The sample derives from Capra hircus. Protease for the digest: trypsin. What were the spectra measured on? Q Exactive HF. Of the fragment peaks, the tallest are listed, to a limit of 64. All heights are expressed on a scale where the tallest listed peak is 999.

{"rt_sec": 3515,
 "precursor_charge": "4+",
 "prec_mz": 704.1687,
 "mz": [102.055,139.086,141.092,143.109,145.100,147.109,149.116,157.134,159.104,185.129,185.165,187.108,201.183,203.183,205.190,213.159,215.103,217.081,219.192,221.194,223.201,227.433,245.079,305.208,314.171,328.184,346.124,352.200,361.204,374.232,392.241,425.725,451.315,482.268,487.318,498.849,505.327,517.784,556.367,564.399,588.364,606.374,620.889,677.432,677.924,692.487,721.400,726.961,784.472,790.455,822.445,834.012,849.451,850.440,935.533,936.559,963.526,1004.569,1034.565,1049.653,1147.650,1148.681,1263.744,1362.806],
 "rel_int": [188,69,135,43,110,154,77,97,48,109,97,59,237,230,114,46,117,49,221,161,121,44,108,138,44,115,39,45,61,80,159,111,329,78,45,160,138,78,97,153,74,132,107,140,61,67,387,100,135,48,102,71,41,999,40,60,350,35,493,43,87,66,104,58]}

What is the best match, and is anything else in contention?
1. (itraq8)-SLTDELALVDVLEDK(itraq8)LK(itraq8) [very strong]

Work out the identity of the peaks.
| m/z | ion |
|---|---|
| 850.44 | b5+ |
| 1034.57 | b7+ |
| 721.40 | b4+ |
| 963.53 | b6+ |
| 451.32 | y1+ |
| 102.06 | Imm-E |
| 498.85 | y3++ |
| 392.24 | b1+ |
| 564.40 | y2+ |
| 677.43 | y6++ |
| 505.33 | b2+ |
| 784.47 | y8++ |
| 606.37 | b3+ |
| 215.10 | int(VD) |
| 328.18 | int(LVD) |
| 185.13 | int(LA) |
| 620.89 | y5++ |
| 822.45 | a5+ |
| 726.96 | y7++ |
| 157.13 | int(LA-CO) |
| 556.37 | y4++ |
| 185.17 | int(LV-CO) |
| 1147.65 | b8+ |
| 588.36 | b3-H2O+ |
| 834.01 | y9++ |
| 187.11 | int(VD-CO) |
| 217.08 | int(TD) |
| 790.46 | int(LEDK(itraq8)) |
| 213.16 | int(LV) |
| 487.32 | b2-H2O+ |
| 314.17 | int(ELA) |
| 935.53 | a6+ |
| 346.12 | int(TDE) |

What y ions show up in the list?
y1, y2, y3, y4, y5, y6, y7, y8 and y9.

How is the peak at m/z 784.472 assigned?
The peak at m/z 784.472 is y8++: the last 8 residues (DVLEDKLK), charge 2+.

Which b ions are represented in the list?
b1, b2, b3, b4, b5, b6, b7 and b8.